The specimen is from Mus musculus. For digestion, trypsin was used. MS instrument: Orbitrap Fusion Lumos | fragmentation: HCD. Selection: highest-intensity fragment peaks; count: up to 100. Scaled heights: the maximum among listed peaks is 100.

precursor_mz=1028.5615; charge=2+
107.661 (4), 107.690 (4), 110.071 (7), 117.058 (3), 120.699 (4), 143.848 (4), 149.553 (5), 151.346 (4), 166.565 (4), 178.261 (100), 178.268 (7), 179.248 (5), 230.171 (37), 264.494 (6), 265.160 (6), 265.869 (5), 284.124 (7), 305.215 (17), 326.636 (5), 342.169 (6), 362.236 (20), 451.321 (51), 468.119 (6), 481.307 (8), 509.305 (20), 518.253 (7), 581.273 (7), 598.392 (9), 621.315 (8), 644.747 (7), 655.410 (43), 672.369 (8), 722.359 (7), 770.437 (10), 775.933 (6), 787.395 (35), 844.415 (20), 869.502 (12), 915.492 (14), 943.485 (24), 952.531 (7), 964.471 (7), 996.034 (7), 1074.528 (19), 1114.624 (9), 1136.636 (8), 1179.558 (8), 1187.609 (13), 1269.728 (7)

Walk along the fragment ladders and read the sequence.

The precursor m/z of 1028.5615 at charge 2+ translates to a neutral mass of 2055.108 Da.

From the C-terminus, the y series, with water plus one proton (19.018) as its origin:
y1 451.321: +432.303 = K(+304.21)
y2 598.392: +147.071 = F
y3 655.410: +57.018 = G
y4 770.437: +115.027 = D
y5 869.502: +99.065 = V
y ion 1269.728: +400.226 = an unresolved gap
The last y ion falls 786.39 short of MH+, which corresponds to an unresolved gap

b series read N-terminus first; origin at a proton (1.007):
b1 362.236: +361.229 = G with the terminal +304.21
b2 509.305: +147.069 = F
b3 672.369: +163.064 = Y
b4 787.395: +115.026 = D
b5 844.415: +57.020 = G
b6 943.485: +99.070 = V
b7 1074.528: +131.043 = M
b8 1187.609: +113.081 = L/I

Calculated mass 2055.100 Da; matched peptide [+304.2071]-GFYDGVMLVDGFK[+304.2071]. The masses do not tell L from I, so that choice is not read from the ladders.

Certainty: confident, 99%
Ions assigned:
y(1): 451.321
y(3): 655.410
b(4): 787.395
b(6): 943.485
b(5): 844.415
b(2): 509.305
b(1): 362.236
b(7): 1074.528
whole tag: 305.215
a(6): 915.492
b(8): 1187.609
y(5): 869.502
y(4): 770.437
y(2): 598.392
a(2): 481.307
b(3): 672.369
y(9): 1269.728